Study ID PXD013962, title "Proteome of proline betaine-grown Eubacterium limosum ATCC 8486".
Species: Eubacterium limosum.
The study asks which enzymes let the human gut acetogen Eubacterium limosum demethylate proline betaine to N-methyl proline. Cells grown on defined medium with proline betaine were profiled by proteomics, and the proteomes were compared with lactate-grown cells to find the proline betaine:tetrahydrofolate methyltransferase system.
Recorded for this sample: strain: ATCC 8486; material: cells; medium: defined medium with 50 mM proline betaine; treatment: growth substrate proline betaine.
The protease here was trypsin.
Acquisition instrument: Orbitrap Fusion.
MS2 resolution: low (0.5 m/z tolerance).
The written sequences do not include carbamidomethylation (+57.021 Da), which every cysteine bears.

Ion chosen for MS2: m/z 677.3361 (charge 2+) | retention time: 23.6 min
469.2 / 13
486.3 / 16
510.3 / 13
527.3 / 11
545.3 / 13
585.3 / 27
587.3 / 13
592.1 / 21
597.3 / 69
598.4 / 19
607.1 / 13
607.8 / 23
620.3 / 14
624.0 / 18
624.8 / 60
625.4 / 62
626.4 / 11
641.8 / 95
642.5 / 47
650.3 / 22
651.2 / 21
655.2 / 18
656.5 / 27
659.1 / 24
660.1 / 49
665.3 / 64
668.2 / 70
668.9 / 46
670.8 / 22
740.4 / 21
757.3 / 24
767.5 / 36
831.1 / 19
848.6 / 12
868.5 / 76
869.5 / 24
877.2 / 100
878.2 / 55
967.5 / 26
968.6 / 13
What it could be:
  GNSQVTGISFESK - 99%
Modified residues: none | Theoretical neutral mass: 1352.6572 Da | Matched intensity: 33% | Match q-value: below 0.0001 | Measured neutral mass: 1352.658 Da | Residues the ladder does not order: G1-Q4, G7-I8, F10-K13
Interpreted peaks:
469.2 / 13 "b5-NH3"
486.3 / 16 "b5"
510.3 / 13 "y4"
527.3 / 11 "?"
545.3 / 13 "?"
585.3 / 27 "?"
587.3 / 13 "b6"
592.1 / 21 "?"
597.3 / 69 "y5"
598.4 / 19 "y5 13C"
607.1 / 13 "?"
607.8 / 23 "?"
620.3 / 14 "?"
624.0 / 18 "?"
624.8 / 60 "?"
625.4 / 62 "?"
626.4 / 11 "?"
641.8 / 95 "?"
642.5 / 47 "?"
650.3 / 22 "?"
651.2 / 21 "?"
655.2 / 18 "?"
656.5 / 27 "?"
659.1 / 24 "?"
660.1 / 49 "?"
665.3 / 64 "?"
668.2 / 70 "p-H2O++"
668.9 / 46 "?"
670.8 / 22 "?"
740.4 / 21 "b8-NH3"
757.3 / 24 "b8"
767.5 / 36 "y7"
831.1 / 19 "?"
848.6 / 12 "?"
868.5 / 76 "y8"
869.5 / 24 "y8 13C"
877.2 / 100 "?"
878.2 / 55 "?"
967.5 / 26 "y9"
968.6 / 13 "y9 13C"